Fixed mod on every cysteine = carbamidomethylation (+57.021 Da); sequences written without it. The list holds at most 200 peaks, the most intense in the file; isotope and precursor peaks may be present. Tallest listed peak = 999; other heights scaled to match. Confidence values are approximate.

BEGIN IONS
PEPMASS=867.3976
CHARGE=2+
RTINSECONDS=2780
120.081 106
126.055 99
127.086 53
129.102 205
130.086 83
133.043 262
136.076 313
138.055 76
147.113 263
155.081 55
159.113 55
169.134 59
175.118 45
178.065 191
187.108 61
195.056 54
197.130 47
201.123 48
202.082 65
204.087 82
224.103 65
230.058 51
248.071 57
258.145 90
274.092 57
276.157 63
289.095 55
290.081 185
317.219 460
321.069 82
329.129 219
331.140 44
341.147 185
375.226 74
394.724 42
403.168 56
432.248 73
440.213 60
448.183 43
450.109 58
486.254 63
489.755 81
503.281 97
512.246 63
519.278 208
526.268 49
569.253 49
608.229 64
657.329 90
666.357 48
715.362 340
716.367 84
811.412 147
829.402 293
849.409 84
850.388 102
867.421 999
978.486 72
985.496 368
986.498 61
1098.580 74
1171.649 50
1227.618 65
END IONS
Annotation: 147.113 is y(1)+, 276.157 is y(2)+, 375.226 is y(3)+, 503.281 is y(4)+, 715.362 is y(6)+, 829.402 is y(7)+, 985.496 is y(9)+, 1098.580 is y(10)+, 1227.618 is y(11)+, 187.108 is b(2)+, 129.102 is y(1)-H2O+, 130.086 is y(1)-NH3+, 258.145 is y(2)-H2O+, 486.254 is y(4)-NH3+, 329.129 is b(3)-H2O+, 159.113 is a(2)+, 341.147 is internal PDQ, 403.168 is internal CEL, 440.213 is internal PDQV, 450.109 is internal CCE, 569.253 is internal PDQVE, 133.043 is imm(C(cam)), 716.367 is y(6)+ iso1, 986.498 is y(9)+ iso1
Best match: VSCCELGVNPDQVEK
P(correct): 0.99
PTMs: only the fixed ones | Formula: C70H116N20O27S2 | Precursor mass error: +2.7 ppm | Backbone bonds with an ion: 10 of 14 | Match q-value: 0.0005 | Source protein: Ankyrin repeat domain 40 (ANKRD40, A0ABI7XSX0) | Stretches of unproven order: V1-S2, G7-V8, P10-D11

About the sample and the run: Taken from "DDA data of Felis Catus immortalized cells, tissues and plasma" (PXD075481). Sample origin: Felis catus. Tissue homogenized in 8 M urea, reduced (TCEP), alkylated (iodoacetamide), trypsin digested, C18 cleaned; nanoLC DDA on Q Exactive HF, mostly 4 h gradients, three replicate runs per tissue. The digestion used trypsin. Run on Q Exactive HF, fragmented with HCD.